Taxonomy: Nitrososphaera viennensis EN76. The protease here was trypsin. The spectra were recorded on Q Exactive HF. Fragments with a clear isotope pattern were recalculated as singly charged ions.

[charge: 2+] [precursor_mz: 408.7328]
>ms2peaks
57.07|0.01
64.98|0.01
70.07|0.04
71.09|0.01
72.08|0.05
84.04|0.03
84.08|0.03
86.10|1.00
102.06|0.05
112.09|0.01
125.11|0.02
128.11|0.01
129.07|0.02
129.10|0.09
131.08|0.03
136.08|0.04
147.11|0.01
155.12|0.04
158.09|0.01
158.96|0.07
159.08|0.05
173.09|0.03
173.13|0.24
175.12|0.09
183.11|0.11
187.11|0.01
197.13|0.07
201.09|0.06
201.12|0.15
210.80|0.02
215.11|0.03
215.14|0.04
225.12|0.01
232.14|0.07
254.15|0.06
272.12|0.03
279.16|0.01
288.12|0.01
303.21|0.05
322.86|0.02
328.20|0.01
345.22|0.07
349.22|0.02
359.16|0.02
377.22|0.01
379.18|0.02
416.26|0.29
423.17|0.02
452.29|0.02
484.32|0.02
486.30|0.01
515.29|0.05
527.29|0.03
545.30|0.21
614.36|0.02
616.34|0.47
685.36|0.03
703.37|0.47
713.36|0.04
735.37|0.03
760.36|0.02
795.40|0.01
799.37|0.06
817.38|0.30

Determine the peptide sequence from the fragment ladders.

For the precursor at m/z 408.7328 in charge state 2+, the neutral mass is 815.451 Da.

y ions in order from the C-terminus, measured from water plus a proton (19.018):
y1 175.12: +156.10 = R
y2 232.14: +57.02 = G
y3 345.22: +113.08 = L/I
y4 416.26: +71.04 = A
y5 545.30: +129.04 = E
y6 616.34: +71.04 = A
y7 703.37: +87.03 = S
From the last y ion to the whole peptide (MH+): 113.09 = L/I

Matched peptide: LSAEAIGR. Calculated mass: 815.450 Da. These steps cannot tell L from I.

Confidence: 0.99
Ion assignments: 175.12 y1, 232.14 y2, 345.22 y3, 416.26 y4, 545.30 y5, 616.34 y6, 703.37 y7, 201.12 b2, 158.09 y1-NH3, 215.11 y2-NH3, 328.20 y3-NH3, 527.29 y5-H2O, 685.36 y7-H2O, 183.11 b2-H2O, 254.15 b3-H2O, 173.13 a2, 131.08 int. SA-CO, 159.08 int. SA, 173.09 int. AE-CO, 201.09 int. AE, 272.12 int. AEA, 288.12 int. SAE, 359.16 int. SAEA, 84.04 immonium E-H2O, 86.10 immonium L/I, 102.06 immonium E, 112.09 immonium R-NH3